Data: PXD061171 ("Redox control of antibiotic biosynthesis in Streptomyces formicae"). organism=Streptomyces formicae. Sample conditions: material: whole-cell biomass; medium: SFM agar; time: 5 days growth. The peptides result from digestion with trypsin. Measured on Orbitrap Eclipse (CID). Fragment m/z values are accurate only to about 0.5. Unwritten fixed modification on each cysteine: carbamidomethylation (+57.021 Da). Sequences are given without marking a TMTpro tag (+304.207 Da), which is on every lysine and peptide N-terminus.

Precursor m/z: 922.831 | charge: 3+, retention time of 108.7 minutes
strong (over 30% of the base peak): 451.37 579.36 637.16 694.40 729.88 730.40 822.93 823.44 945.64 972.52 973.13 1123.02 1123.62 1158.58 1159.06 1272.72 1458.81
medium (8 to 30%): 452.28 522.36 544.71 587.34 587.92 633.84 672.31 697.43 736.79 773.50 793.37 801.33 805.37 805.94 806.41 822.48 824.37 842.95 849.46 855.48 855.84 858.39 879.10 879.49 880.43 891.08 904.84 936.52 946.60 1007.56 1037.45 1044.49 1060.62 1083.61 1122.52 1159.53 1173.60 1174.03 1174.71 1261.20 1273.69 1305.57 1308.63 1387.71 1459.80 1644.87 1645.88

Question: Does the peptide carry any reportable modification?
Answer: No.

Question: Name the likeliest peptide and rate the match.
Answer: AQGTGLIDIVDAWDAIEDGAK (confidence 0.99)

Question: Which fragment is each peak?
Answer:
451.37: y1
452.28: y1 M+1
522.36: y2
579.36: y3
637.16: b10^2
694.40: y4
729.88: b12^2
805.37: y5-18
822.93: b13^2
823.44: y5
824.37: y5 M+1
936.52: y6
945.64: b7
946.60: b7 M+1
972.52: b16^2
1007.56: y7
1060.62: b8
1122.52: y8
1123.02: b19^2
1159.06: b20^2
1173.60: b9
1272.72: b10
1273.69: b10 M+1
1308.63: y9
1387.71: b11
1458.81: b12
1459.80: b12 M+1
1644.87: b13
1645.88: b13 M+1

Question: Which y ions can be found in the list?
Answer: y1, y2, y3, y4, y5, y6, y7, y8 and y9.

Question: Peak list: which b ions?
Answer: b7, b8, b9, b10, b11, b12, b13, b16, b19 and b20.

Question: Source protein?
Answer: Outer membrane stress sensor protease DegS (KY5_2774, A0A291Q840), residues 625 to 645.